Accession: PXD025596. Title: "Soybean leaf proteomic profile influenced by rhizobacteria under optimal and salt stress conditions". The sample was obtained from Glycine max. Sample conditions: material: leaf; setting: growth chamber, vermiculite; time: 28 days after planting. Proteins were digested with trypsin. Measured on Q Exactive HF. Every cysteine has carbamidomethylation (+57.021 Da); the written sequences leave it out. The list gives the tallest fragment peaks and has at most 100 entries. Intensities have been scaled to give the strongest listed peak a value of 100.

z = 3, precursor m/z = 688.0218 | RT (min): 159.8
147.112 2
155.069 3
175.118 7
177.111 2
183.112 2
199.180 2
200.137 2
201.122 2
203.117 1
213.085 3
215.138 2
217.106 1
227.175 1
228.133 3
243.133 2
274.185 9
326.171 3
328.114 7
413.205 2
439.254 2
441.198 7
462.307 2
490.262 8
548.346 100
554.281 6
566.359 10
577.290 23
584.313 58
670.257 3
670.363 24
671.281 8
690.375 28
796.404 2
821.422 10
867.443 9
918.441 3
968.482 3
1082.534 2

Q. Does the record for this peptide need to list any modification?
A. None to report.

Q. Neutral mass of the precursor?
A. Using (m/z − 1.00728) × 3, the mass is 2061.044 Da.

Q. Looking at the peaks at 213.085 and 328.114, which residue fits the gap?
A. With a residue mass of 115.027, aspartate (D) matches the gap of 115.029.

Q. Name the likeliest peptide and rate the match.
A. DPDLILEALNFMLSSEVR (very strong)

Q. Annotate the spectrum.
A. y6 (690.375); y5 (577.290); y7 (821.422); y2 (274.185); b8 (867.443); y4 (490.262); b3 (328.114); b4 (441.198); y1 (175.118); b5 (554.281); int. PDL (326.171); b2 (213.085); y8 (968.482); y9 (1082.534); b7 (796.404); int. PDLI (439.254)

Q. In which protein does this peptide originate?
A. Aminopeptidase (LOC100811437, I1JTZ0), residues 773 to 790; number of other genes with the same peptide: 1.

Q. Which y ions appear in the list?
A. y1, y2, y4, y5, y6, y7, y8 and y9.

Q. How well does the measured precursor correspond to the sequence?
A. Theory gives m/z 688.0224; the error is then -0.8 ppm.